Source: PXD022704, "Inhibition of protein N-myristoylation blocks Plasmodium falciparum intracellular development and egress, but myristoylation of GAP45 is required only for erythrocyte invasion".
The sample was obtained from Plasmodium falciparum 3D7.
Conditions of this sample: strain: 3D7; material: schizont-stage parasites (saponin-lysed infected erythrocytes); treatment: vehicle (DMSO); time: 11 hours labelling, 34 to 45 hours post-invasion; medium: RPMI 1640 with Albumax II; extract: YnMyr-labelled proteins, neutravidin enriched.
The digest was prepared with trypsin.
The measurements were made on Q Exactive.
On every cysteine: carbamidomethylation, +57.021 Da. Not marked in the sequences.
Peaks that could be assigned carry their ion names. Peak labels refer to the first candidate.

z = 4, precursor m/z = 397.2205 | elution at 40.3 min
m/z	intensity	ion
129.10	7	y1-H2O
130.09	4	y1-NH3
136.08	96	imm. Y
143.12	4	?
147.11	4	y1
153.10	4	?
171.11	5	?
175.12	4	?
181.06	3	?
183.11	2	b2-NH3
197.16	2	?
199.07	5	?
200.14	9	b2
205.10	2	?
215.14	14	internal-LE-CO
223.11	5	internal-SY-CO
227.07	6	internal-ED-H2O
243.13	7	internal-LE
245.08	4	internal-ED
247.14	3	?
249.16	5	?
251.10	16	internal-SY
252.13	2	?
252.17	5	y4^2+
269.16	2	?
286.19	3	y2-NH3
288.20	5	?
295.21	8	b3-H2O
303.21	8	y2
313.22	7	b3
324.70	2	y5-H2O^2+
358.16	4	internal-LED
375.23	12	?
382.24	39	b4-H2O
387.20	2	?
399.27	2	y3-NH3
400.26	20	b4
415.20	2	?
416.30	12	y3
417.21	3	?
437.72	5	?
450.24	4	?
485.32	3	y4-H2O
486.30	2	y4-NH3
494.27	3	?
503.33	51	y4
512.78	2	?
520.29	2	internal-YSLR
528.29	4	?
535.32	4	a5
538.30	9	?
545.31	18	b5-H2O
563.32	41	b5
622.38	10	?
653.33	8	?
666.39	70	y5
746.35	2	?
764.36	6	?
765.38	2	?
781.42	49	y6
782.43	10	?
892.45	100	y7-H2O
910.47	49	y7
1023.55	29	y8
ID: KALSYLEDYSLRK
Posterior probability: 99%
Elemental formula: C72H116N18O22; Share of listed intensity explained: 84%; Bonds covered: 11 of 12; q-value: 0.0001; From protein: Merozoite surface protein 1 (MSP1, Q8I0U8); Species: Plasmodium falciparum